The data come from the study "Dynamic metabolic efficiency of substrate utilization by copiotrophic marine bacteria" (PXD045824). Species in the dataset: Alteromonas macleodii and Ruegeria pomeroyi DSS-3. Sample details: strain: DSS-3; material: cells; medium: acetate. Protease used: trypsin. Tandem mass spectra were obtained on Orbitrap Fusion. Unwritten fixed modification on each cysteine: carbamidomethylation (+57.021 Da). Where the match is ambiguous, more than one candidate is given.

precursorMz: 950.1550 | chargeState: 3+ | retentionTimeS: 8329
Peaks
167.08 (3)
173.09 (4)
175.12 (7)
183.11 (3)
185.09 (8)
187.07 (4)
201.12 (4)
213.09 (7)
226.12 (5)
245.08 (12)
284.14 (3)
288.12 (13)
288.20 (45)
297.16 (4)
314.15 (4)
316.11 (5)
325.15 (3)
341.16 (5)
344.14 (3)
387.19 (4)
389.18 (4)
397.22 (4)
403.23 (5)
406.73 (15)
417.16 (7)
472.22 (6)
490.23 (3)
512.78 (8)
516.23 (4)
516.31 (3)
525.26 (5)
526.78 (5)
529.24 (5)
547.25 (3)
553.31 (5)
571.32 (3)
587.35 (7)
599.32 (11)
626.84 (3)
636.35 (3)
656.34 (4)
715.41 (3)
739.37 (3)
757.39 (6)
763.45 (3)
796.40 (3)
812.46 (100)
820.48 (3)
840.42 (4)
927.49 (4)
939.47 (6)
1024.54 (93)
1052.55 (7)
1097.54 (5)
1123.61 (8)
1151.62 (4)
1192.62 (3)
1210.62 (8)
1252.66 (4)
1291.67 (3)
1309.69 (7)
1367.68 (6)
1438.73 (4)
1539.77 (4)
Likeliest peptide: SAPSFGPIGPWLVTADEVPDPQALDLR (prob. 99%)
Mods: none
Monoisotopic mass: 2847.4443 Da
Explained intensity: 87%
Bond coverage: 18 of 26
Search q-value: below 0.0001
Protein match: Fumarylacetoacetate hydrolase family protein (SPO2435, Q5LQQ3)
Organism: Ruegeria pomeroyi
Ions assigned: 167.08 (int(PS-H2O)) | 173.09 (int(TA)) | 175.12 (y(1)) | 183.11 (int(VT-H2O)) | 185.09 (int(PS)) | 187.07 (int(AD)) | 201.12 (int(VT)) | 213.09 (int(PD)) | 226.12 (int(PQ)) | 245.08 (int(DE)) | 284.14 (int(PW)) | 288.12 (int(TAD)) | 288.20 (y(2)) | 297.16 (int(PQA)) | 316.11 (int(ADE)) | 325.15 (b(4)-H2O) | 341.16 (int(GPW)) | 344.14 (int(DEV)) | 387.19 (int(VTAD)) | 397.22 (int(PWL)) | 403.23 (y(3)) | 406.73 (y(7)(2+)) | 417.16 (int(TADE)) | 472.22 (b(5)-H2O) | 490.23 (b(5)) | 512.78 (y(9)(2+)) | 516.31 (y(4)) | 529.24 (b(6)-H2O) | 547.25 (b(6)) | 587.35 (y(5)) | 599.32 (int(PSFGPI)) | 715.41 (y(6)) | 739.37 (b(8)-H2O) | 757.39 (b(8)) | 796.40 (b(9)-H2O) | 812.46 (y(7)) | 927.49 (y(8)) | 1024.54 (y(9)) | 1097.54 (b(11)) | 1123.61 (y(10)) | 1192.62 (b(12)-H2O) | 1210.62 (b(12)) | 1252.66 (y(11)) | 1291.67 (b(13)-H2O) | 1309.69 (b(13)) | 1367.68 (y(12)) | 1539.77 (y(14))